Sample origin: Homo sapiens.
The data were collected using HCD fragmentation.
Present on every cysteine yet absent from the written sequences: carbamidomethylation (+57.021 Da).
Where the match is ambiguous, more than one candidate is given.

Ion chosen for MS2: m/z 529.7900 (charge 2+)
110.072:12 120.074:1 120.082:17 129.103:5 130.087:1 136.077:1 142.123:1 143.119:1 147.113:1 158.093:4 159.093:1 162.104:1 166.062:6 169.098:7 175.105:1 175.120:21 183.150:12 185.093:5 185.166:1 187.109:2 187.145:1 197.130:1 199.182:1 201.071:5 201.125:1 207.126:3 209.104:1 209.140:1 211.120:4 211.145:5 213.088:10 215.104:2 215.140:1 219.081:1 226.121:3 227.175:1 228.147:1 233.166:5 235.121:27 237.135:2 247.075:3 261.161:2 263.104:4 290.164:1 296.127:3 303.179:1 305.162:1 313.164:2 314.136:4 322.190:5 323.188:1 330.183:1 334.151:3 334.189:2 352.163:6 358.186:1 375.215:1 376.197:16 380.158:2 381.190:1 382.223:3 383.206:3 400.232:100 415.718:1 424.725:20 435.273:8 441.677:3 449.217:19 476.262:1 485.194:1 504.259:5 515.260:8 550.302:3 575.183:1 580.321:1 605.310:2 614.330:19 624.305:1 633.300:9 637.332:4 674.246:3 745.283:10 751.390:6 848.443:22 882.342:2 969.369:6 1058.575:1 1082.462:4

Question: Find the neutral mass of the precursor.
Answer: The m/z less the proton mass (1.00728), all multiplied by 2, is 1057.565 Da.

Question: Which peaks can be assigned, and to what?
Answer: 110.072 (H immonium) | 158.093 (y1-NH3) | 175.120 (y1) | 183.150 (a2) | 185.093 (internal DP-CO) | 187.109 (internal VD-CO) | 207.126 (internal PH-CO) | 209.140 (internal HV-CO) | 211.145 (b2) | 213.088 (internal DP) | 215.104 (internal VD) | 226.121 (internal PQ) | 235.121 (internal PH) | 237.135 (internal HV) | 303.179 (y2) | 330.183 (b6++) | 334.189 (internal PHV) | 352.163 (internal HVD) | 376.197 (y6++) | 382.223 (y3-H2O) | 383.206 (y3-NH3) | 400.232 (y3) | 415.718 (y7-H2O++) | 424.725 (y7++) | 449.217 (internal PHVD) | 515.260 (y4) | 614.330 (y5) | 751.390 (y6) | 848.443 (y7) | 1058.575 (precursor)

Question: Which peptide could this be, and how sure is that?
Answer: PLPHVDPQR (0.99)

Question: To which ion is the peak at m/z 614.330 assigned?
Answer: m/z 614.330 is assigned as y5, that is, the last 5 residues (VDPQR), charge 1+.

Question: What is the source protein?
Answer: 7-alpha-hydroxycholest-4-en-3-one 12-alpha-hydroxylase (CYP8B1, Q9UNU6), residues 471 to 479.